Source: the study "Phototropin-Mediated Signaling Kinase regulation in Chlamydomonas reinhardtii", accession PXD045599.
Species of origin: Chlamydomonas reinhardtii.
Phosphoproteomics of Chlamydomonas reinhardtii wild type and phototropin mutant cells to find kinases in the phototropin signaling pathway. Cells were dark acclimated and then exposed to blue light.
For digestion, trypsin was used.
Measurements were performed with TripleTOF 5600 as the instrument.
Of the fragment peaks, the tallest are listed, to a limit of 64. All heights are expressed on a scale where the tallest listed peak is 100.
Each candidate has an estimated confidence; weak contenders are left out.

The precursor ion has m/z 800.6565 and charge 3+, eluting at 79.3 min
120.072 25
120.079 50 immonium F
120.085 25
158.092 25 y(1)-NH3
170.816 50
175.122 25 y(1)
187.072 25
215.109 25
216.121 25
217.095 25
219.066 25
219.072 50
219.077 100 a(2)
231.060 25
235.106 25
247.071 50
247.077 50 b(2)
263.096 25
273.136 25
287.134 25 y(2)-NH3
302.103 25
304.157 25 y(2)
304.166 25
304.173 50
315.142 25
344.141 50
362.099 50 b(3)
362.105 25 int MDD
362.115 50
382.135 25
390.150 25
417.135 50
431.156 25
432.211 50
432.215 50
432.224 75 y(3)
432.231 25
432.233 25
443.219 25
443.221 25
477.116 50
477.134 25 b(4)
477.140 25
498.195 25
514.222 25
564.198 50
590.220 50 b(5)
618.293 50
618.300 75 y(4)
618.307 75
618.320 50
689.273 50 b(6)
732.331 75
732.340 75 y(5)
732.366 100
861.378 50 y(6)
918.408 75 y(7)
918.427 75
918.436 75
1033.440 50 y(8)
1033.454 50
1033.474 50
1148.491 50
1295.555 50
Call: DMDDLVDADDFDDGENWQER (firm, 99%)
Molecular formula: C98H138N26O43S
Calculated mass: 2398.9132 Da
Error: +14.4 ppm
Matched intensity: 33%
Bond coverage: 13 of 19
Precursor neutral mass: 2398.948 Da
Specificity: one end was not made by the enzyme
Residues the ladder does not order: D1-M2, D7-D12